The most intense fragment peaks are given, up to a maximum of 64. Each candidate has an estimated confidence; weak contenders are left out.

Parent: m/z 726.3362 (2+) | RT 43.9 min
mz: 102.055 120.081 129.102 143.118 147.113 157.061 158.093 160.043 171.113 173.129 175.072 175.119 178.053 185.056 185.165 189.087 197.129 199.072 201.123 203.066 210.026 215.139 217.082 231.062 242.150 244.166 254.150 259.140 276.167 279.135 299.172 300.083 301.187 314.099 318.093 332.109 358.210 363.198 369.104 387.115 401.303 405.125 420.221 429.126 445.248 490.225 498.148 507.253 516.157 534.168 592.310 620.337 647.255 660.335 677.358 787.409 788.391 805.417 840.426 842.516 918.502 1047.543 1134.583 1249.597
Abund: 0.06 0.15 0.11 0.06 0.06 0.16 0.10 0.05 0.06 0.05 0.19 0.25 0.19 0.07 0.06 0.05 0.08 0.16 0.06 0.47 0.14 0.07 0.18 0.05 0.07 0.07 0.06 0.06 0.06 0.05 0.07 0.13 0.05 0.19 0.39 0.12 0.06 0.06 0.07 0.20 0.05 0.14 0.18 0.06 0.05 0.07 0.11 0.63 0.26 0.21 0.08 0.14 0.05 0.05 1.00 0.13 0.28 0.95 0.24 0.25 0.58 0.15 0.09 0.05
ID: SDDSEIQGISGSTR [high]
Modified residues: none
Chemical formula: C56H94N18O27
Error: +2.9 ppm
Share of listed intensity explained: 78%
Backbone bonds with an ion: 12 of 13
Protein: Ribonuclease E (rne, A0R152)
Observed mass: 1450.658 Da
Peak annotations:
* 175.119 = y1
* 276.167 = y2
* 363.198 = y3
* 420.221 = y4
* 507.253 = y5
* 620.337 = y6
* 677.358 = y7
* 805.417 = y8
* 918.502 = y9
* 1047.543 = y10
* 1134.583 = y11
* 1249.597 = y12
* 203.066 = b2
* 318.093 = b3
* 405.125 = b4
* 534.168 = b5
* 647.255 = b6
* 158.093 = y1-NH3
* 259.140 = y2-NH3
* 490.225 = y5-NH3
* 660.335 = y7-NH3
* 787.409 = y8-H2O
* 788.391 = y8-NH3
* 185.056 = b2-H2O
* 300.083 = b3-H2O
* 387.115 = b4-H2O
* 516.157 = b5-H2O
* 175.072 = a2
* 143.118 = int(GI-CO)
* 171.113 = int(GI)
* 173.129 = int(IS-CO)
* 189.087 = int(ST)
* 199.072 = int(SE-H2O)
* 201.123 = int(IS)
* 217.082 = int(SE)
* 231.062 = int(DD)
* 242.150 = int(IQ)
* 299.172 = int(IQG)
* 314.099 = int(DSE-H2O)
* 332.109 = int(DSE)
* 102.055 = E immonium

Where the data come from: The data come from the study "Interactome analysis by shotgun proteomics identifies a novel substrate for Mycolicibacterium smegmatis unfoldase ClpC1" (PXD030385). The analysed material came from Mycolicibacterium smegmatis MC2 155. The sample: strain: MC2155; treatment: anti-FLAG co-immunoprecipitation. Protease: trypsin. MS instrument: Q Exactive.